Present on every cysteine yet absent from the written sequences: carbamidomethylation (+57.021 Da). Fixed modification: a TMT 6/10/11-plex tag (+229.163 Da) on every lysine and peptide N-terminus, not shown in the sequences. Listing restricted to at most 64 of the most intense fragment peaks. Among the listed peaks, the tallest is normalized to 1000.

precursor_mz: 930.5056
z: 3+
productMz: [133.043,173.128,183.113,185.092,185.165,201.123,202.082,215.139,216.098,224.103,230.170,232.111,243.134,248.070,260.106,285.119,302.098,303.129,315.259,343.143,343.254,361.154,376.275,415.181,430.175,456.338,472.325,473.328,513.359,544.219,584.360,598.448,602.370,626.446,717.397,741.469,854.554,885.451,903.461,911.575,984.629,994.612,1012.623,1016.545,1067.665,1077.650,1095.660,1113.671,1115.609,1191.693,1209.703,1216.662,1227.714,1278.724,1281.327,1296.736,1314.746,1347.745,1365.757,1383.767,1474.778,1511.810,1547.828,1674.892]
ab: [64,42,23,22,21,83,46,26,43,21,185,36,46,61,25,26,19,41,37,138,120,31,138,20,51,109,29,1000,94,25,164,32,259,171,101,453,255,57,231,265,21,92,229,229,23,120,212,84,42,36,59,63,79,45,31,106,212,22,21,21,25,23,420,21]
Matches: {"IIGIDLGTTNSCVTVLEGDEPK": "99%"}
Modified residues: only the fixed ones
Formula: C115[13C]8H207N27[15N]2O41S
Calculated mass: 2788.4934 Da
Precursor error: +0.6 ppm
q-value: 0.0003
Residues the ladder does not order: E17-G18
Interpreted peaks: {"imm(C(cam))": 133.043, "VT-CO internal": 173.128, "VT-H2O internal": 183.113, "VT internal": 201.123, "NS internal": 202.082, "LE-CO internal": 215.139, "TN internal": 216.098, "tag ion": 230.170, "CV-CO internal": 232.111, "LE internal": 243.134, "SC internal": 248.070, "CV internal": 260.106, "TNS-H2O internal": 285.119, "EGD internal": 302.098, "TNS internal": 303.129, "a1": 315.259, "CVT-H2O internal": 343.143, "b1": 343.254, "CVT internal": 361.154, "y1": 376.275, "LEGD internal": 415.181, "b2": 456.338, "y2": 473.328, "b3": 513.359, "y3-H2O": 584.360, "a4": 598.448, "y3": 602.370, "b4": 626.446, "y4": 717.397, "b5": 741.469, "b6": 854.554, "y6-H2O": 885.451, "y6": 903.461, "b7": 911.575, "a8": 984.629, "b8-H2O": 994.612, "b8": 1012.623, "y7": 1016.545, "b9-H2O": 1095.660, "b9": 1113.671, "y8": 1115.609, "b10-H2O": 1209.703, "y9": 1216.662, "b10": 1227.714, "b11-H2O": 1296.736, "b11": 1314.746, "b12": 1474.778, "b14": 1674.892}

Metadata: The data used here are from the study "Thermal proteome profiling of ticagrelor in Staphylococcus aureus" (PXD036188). Sample organism: Staphylococcus aureus. Recorded for this sample: tmt mix: ticagrelor doses and temperatures (2D thermal proteome profiling). enzyme=trypsin. Which instrument? Q Exactive.